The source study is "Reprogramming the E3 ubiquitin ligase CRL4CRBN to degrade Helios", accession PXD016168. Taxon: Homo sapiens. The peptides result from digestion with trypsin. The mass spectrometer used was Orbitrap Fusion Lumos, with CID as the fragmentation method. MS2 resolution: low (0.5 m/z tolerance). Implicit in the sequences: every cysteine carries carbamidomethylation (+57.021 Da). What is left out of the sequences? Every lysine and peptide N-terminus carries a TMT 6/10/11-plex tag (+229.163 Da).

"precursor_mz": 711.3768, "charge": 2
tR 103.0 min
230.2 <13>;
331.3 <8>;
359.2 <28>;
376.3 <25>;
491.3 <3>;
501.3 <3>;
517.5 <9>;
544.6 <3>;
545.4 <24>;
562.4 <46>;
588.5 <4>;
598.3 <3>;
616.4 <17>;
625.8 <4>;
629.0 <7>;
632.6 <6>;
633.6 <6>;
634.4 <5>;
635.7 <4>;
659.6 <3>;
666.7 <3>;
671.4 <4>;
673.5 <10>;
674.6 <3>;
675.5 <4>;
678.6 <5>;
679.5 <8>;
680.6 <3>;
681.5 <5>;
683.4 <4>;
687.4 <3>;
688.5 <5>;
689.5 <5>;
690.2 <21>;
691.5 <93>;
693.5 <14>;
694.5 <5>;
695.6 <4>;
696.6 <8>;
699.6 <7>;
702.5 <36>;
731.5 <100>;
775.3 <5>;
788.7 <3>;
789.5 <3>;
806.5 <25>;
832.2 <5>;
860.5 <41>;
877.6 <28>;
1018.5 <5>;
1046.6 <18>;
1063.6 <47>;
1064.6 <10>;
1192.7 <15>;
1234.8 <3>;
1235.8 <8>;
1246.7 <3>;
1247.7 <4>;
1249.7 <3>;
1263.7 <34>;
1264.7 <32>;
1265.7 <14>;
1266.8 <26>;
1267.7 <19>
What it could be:
* EWADEWK (confidence 99%)
Molecular formula: C61[13C]8H98N12[15N]2O18
Theoretical neutral mass: 1420.7393 Da
Precursor mass error: -0.2 ppm
Backbone bonds with an ion: 6 of 6
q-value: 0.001
Protein match: Protein CBFA2T2 (CBFA2T2, O43439)
Position in protein: 343-349
Taxon: Homo sapiens
Measured neutral mass: 1420.739 Da
Order taken from the database: none
Marked peaks: 331.3 = a1; 359.2 = b1; 376.3 = y1; 517.5 = a2; 545.4 = b2; 562.4 = y2; 588.5 = a3; 598.3 = b3-H2O; 616.4 = b3; 673.5 = y3-H2O; 674.6 = y3-H2O iso1; 691.5 = y3; 702.5 = parent-H2O^2; 731.5 = b4; 789.5 = y4-NH3; 806.5 = y4; 860.5 = b5; 877.6 = y5; 1046.6 = b6 or y6-NH3; 1063.6 = y6; 1064.6 = y6 iso1